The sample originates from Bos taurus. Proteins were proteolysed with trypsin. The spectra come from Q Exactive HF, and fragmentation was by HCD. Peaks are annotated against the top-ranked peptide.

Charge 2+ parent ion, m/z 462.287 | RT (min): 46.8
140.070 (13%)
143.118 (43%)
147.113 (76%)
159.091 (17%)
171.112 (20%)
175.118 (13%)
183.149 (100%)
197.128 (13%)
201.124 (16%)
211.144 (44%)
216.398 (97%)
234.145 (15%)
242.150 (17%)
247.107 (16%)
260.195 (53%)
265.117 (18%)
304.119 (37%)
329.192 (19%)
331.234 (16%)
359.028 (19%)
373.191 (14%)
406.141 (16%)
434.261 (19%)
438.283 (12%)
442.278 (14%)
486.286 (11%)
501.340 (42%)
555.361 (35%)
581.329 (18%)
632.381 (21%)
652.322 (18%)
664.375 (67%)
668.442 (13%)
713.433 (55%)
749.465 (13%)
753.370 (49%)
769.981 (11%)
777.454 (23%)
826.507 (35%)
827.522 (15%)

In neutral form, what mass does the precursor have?
(m/z − 1.00728) × 2 = 922.559 Da.

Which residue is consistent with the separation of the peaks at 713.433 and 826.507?
Difference 113.074, in line with leucine or isoleucine (L/I) (residue mass 113.084).

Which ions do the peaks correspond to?
147.113: y1 +K, 260.195: y2 +I, 486.286: y4 +PE, 713.433: y6 +AR, 826.507: y7 +L, 211.144: b2 +PL, 438.283: b4 +AR, 664.375: b6 +PE, 777.454: b7 +I, 183.149: a2, 749.465: a7

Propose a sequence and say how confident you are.
PLARPEIK (95%)

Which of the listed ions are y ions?
y1, y2, y4, y6 and y7.

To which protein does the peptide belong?
Deoxynucleoside triphosphate triphosphohydrolase SAMHD1 (SAMHD1, Q0VCA5), residues 211 to 218.

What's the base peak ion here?
Assignment for m/z 183.149: a2, i.e. the first 2 residues (PL), charge 1+, minus CO.

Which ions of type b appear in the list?
b2, b4, b6 and b7.